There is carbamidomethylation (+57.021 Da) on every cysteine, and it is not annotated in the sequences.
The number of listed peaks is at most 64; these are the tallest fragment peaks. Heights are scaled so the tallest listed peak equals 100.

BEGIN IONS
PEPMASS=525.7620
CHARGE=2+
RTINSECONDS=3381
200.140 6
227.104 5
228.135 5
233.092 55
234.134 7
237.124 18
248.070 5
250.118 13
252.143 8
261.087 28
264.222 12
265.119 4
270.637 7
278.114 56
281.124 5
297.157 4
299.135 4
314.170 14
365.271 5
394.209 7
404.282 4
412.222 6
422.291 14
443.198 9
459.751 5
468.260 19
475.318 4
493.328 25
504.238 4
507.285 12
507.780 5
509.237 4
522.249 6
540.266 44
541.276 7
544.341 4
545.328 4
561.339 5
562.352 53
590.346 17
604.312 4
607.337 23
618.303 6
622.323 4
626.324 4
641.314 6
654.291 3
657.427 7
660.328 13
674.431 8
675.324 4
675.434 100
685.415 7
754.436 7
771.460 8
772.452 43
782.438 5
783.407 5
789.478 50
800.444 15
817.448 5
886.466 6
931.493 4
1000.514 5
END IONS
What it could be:
#1 YNLS(+79.97)AGTIK(+4.03) (secure, 99%)
Mods: phosphorylation on S4 and a SILAC label on K9 | Calculated mass: 1049.5096 Da | Bond coverage: 6 of 8 | Protein match: Mis18-binding protein 1 (MIS18BP1, Q6P0N0) | Residues: 668-676 | Organism: Homo sapiens | Neutral mass: 1049.509 Da | Order taken from the database: Y1-N2, I8-K9
Fragment ions:
200.140	internal NL-28
228.135	internal NL
250.118	a2
261.087	b2-17
264.222	y2
278.114	b2
365.271	y3
404.282	y4-18
422.291	y4
475.318	y5-18
493.328	y5
562.352	y6-98
660.328	y6
675.434	y7-98
789.478	y8-98

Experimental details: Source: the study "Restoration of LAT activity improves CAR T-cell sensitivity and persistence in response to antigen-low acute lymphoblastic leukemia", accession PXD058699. Sample: Homo sapiens. Conditions of this sample: strain: Jurkat (CD22BBz CAR clone) co-incubated with NALM6; material: cells; time: 15 min co-incubation; extract: phosphopeptides (TiO2 and Fe-NTA enrichment); fraction: high pH fraction 6. Proteolysis: trypsin. The spectra come from Q Exactive HF-X, and fragmentation was by HCD.